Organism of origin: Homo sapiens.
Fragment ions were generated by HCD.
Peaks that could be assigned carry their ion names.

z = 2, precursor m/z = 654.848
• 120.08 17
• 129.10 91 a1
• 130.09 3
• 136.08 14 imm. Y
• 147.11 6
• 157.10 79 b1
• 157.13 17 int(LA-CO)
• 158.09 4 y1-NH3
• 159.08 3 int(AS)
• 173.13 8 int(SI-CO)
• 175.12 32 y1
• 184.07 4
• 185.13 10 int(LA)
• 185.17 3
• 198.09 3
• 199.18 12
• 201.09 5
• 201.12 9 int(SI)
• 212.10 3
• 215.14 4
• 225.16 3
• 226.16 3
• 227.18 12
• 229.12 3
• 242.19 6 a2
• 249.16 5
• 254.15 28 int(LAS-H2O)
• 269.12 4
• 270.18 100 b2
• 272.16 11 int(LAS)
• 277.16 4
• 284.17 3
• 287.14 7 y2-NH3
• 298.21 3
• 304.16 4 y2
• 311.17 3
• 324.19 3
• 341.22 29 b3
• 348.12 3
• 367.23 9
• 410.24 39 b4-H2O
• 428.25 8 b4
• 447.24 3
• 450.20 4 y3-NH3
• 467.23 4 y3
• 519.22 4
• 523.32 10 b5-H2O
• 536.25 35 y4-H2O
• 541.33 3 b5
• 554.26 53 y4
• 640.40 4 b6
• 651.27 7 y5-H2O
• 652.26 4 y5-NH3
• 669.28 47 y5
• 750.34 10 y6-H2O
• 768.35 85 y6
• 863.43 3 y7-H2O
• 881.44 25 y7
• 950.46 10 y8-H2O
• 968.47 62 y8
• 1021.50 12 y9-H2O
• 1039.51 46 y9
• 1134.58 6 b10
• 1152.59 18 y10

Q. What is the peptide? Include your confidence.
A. {"[Carbamyl]-ILASIVDSYER": 0.99}

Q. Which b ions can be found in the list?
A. b1, b2, b3, b4, b5, b6 and b10.

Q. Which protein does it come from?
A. Eukaryotic translation initiation factor 3 subunit F (EIF3F, O00303), residues 98 to 108.